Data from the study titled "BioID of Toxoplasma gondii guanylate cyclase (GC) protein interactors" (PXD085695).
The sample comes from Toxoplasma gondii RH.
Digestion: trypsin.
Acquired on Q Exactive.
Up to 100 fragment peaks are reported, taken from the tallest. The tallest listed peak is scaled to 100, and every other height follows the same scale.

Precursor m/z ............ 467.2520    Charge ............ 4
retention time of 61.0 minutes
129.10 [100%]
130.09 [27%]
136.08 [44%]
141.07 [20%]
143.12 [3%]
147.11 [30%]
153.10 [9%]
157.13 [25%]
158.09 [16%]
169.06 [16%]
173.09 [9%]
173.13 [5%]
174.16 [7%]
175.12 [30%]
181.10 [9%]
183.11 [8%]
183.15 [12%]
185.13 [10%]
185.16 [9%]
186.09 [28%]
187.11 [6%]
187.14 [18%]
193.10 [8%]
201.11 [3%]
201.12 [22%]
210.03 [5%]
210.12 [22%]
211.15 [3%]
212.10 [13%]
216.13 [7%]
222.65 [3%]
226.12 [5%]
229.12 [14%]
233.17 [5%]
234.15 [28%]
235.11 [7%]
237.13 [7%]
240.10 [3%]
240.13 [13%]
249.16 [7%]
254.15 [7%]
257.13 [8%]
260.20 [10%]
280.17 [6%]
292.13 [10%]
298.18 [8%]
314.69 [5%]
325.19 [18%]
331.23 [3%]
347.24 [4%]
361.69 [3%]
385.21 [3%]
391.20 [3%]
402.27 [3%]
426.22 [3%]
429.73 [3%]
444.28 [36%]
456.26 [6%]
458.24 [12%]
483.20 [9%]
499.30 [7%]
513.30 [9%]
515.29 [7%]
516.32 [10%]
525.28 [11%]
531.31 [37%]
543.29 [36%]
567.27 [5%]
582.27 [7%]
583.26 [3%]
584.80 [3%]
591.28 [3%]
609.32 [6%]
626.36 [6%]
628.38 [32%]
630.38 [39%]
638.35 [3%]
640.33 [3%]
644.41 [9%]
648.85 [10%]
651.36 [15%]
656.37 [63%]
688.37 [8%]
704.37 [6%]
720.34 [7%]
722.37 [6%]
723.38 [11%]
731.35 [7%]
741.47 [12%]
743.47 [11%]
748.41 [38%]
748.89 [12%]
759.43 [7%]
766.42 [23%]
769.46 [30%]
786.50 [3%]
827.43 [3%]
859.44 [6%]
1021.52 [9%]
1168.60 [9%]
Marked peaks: 129.10 y(1)-H2O, 147.11 y(1), 186.09 b(2), 130.09 y(1)-NH3, 169.06 b(2)-NH3, 158.09 a(2), 748.89 y(13)++, 516.32 y(5), 648.85 y(11)++, 260.20 y(2), 644.41 y(6), 1021.52 y(9), 1168.60 y(10), 257.13 b(3), 499.30 y(5)-NH3, 759.43 y(7), 704.37 y(12)-H2O++, 584.80 y(10)++, 827.43 b(8)-H2O, 640.33 y(11)-NH3++, 240.10 b(3)-NH3, 402.27 y(4), 331.23 y(3)
Interpretation: ANALAEKFDFDKNAALK, 0.99
PTMs: none
Calculated monoisotopic mass: 1864.9683 Da
Mass error: +5.7 ppm
Explained intensity: 25%
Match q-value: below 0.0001
Protein: Elongation factor 2, putative (BN1205_043820, B6KID3)
Location: 606-622
Protein's organism: Toxoplasma gondii
Precursor neutral mass: 1864.979 Da
Stretches of unproven order: A1-N2, A5-E6, D9-F10